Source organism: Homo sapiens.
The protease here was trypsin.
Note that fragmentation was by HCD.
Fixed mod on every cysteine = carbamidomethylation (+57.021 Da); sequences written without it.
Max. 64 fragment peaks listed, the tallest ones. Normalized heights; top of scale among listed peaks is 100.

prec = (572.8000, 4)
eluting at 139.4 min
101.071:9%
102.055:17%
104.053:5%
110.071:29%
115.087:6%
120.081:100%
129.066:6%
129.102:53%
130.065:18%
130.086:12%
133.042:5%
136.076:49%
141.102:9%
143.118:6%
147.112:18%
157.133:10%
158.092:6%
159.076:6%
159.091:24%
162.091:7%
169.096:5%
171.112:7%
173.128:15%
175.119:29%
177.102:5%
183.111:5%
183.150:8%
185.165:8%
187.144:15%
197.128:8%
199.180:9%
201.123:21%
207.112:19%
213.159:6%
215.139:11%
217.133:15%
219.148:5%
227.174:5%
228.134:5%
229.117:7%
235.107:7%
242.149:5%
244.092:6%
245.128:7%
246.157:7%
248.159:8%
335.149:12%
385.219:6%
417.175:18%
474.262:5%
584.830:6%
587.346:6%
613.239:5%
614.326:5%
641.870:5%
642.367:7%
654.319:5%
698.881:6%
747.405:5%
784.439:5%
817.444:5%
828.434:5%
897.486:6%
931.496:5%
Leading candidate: FSPFGDIQDIWVVRDKHTK
Reliability: probable
Competing matches: none
Molecular formula: C106H158N28O29; Calculated mass: 2287.1750 Da; Cleavages seen: 7 of 18; Protein: RNA-binding protein 45 (RBM45, Q8IUH3); Location: 45-63; Precursor neutral mass: 2287.171 Da; Order taken from the database: F1-S2, P3-Q8, D9-I10, W11-V13, R14-K16
Peak identities: 101.071 is imm. Q | 110.071 is imm. H | 120.081 is imm. F | 129.102 is y1-H2O | 130.086 is y1-NH3 | 147.112 is y1 | 159.091 is imm. W | 207.112 is a2 | 235.107 is b2 | 248.159 is y2 | 385.219 is y3 | 417.175 is int. PFGD | 584.830 is y9 2+ | 698.881 is y11 2+ | 784.439 is y6